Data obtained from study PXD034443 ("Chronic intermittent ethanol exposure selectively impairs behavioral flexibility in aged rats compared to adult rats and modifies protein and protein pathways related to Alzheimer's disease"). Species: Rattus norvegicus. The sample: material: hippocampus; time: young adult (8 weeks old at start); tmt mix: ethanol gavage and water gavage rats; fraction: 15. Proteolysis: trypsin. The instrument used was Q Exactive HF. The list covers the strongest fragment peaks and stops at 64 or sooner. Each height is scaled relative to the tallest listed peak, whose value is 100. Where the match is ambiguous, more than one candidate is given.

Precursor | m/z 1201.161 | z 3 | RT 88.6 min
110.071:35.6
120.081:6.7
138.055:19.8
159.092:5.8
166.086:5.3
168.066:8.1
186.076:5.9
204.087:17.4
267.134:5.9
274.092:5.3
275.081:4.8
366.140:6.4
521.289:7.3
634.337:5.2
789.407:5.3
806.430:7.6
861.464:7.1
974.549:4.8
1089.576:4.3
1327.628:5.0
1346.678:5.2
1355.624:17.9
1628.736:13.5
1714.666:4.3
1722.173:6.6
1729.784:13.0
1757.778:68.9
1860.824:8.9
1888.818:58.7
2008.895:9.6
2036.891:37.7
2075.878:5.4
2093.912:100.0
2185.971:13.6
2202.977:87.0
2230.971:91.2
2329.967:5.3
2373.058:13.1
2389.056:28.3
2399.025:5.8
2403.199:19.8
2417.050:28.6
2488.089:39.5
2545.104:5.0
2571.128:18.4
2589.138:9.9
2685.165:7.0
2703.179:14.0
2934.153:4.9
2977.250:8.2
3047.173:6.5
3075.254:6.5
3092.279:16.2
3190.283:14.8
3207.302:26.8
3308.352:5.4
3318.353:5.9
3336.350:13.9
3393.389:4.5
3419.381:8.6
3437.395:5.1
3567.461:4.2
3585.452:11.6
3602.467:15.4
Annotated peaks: 110.071 = immonium H | 120.081 = immonium F | 159.092 = immonium W | 166.086 = y1 | 267.134 = y2 | 521.289 = b2 | 789.407 = b4-NH3 | 806.430 = b4 | 1327.628 = a8 | 1355.624 = b8 | 1628.736 = b10 | 1729.784 = a11 | 1757.778 = b11 | 1860.824 = a12 | 1888.818 = b12 | 2075.878 = b14-NH3 | 2399.025 = b16-NH3 | 2571.128 = b18-NH3 | 2685.165 = b19-NH3 | 2934.153 = y23-H2O | 3419.381 = b25-NH3
Rank 1: (tmtpro)-SEERPYC(cam)EIC(cam)EMFGHWATNC(cam)NDDETF (good)
Chemical formula: C146[13C]7H218N38[15N]2O53S4
Theoretical neutral mass: 3600.4651 Da
Matched intensity: 30%
Backbone bonds with an ion: 8 of 25
Protein match: CAP-Gly domain-containing linker protein 1 (Clip1, Q9JK25)
Species: Rattus norvegicus
Precursor neutral mass: 3600.461 Da